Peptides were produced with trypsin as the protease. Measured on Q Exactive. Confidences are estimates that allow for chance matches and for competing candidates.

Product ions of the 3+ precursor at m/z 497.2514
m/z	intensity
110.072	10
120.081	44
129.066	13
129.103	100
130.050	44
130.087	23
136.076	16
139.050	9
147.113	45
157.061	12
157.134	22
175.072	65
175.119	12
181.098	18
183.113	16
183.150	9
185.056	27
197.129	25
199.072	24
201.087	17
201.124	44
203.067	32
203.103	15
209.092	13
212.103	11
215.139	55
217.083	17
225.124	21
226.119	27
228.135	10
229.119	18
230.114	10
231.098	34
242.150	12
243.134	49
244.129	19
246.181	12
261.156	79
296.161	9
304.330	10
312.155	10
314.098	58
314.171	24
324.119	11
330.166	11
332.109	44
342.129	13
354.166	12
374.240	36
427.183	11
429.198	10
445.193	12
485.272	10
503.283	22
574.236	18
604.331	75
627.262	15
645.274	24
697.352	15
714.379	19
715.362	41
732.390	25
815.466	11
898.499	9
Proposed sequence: DSELEALQTELNK (prob. 99%)
Modifications: none
Share of listed intensity explained: 72%
Backbone bonds with an ion: 11 of 12
Peaks accounted for:
129.103: y1-H2O
130.087: y1-NH3
147.113: y1
175.072: a2
185.056: b2-H2O
199.072: internal SE-H2O
201.087: internal EA
203.067: b2
203.103: internal TE-CO
212.103: internal QT-H2O
215.139: internal EL-CO
217.083: internal SE
225.124: internal EL-H2O
228.135: internal LN
230.114: internal QT
231.098: internal TE
242.150: internal LQ
243.134: internal EL
244.129: y2-NH3
261.156: y2
296.161: internal LEA-H2O
312.155: internal SEL-H2O
314.098: b3-H2O
314.171: internal LEA
330.166: internal SEL
332.109: b3
374.240: y3
427.183: b4-H2O
445.193: b4
485.272: y4-H2O
503.283: y4
574.236: b5
604.331: y5
627.262: b6-H2O
645.274: b6
714.379: y6-H2O
715.362: y6-NH3
732.390: y6
898.499: y8-H2O